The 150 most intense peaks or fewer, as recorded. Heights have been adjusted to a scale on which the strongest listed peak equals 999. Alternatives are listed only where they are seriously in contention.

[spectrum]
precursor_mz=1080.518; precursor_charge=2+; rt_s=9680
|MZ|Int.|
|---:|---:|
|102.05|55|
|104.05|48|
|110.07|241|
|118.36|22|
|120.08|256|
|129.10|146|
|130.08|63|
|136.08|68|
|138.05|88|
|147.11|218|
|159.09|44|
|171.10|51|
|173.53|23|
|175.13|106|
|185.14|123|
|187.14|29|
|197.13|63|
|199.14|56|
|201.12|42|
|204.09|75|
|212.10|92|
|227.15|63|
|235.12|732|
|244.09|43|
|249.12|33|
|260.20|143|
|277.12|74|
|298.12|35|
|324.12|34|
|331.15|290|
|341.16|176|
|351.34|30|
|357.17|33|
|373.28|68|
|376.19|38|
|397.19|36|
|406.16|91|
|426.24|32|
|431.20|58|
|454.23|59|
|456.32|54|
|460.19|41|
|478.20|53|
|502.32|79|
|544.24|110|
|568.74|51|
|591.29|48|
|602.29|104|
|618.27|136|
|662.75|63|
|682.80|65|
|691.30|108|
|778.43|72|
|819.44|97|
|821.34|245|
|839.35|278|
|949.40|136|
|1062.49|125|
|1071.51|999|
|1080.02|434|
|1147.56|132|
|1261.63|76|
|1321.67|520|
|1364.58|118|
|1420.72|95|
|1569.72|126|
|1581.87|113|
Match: HPNEIC[+45.9877]VPMSVEFEELLK
Conf.: 0.90
Calculated mass: 2159.0101 Da | Share of listed intensity explained: 67% | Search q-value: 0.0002 | Source protein: Splicing factor 3a subunit 3 (SF3A3, Q5F387) | Protein positions: 98-115 | Taxon: Gallus gallus | Neutral mass: 2159.021 Da
What each peak is:
| m/z | ion |
|---|---|
| 1071.51 | parent-H2O++ |
| 235.12 | b2+ |
| 1321.67 | y11+ |
| 331.15 | b3-H2O+ |
| 839.35 | b7+ |
| 120.08 | Imm-F |
| 821.34 | b7-H2O+ |
| 110.07 | Imm-H |
| 147.11 | y1+ |
| 260.20 | y2+ |
| 618.27 | b11-H2O++ |
| 1569.72 | y13+ |
| 1364.58 | b12-H2O+ |
| 544.24 | int. PMSVE |
| 1420.72 | y12+ |
| 212.10 | int. PN |
| 406.16 | int. EFE |
| 502.32 | y4+ |
| 277.12 | int. EF |
| 778.43 | y6+ |
| 373.28 | y3+ |
| 682.80 | b12-H2O++ |
| 197.13 | int. VP |
| 130.08 | y1-NH3+ |
| 454.23 | int. PNEI |
| 102.05 | Imm-E |
| 478.20 | b4+ |
| 568.74 | b10-H2O++ |
| 591.29 | b5+ |
| 104.05 | Imm-M |
| 244.09 | int. NE |
| 460.19 | b4-H2O+ |
| 376.19 | int. VEF |
| 249.12 | int. EF-CO |
| 357.17 | int. NEI |

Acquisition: The analysed material came from Gallus gallus. Experimental condition: strain: specific-pathogen-free White Leghorn; material: spleen; time: 4 days post-infection. The protease here was trypsin. Measured on Q Exactive.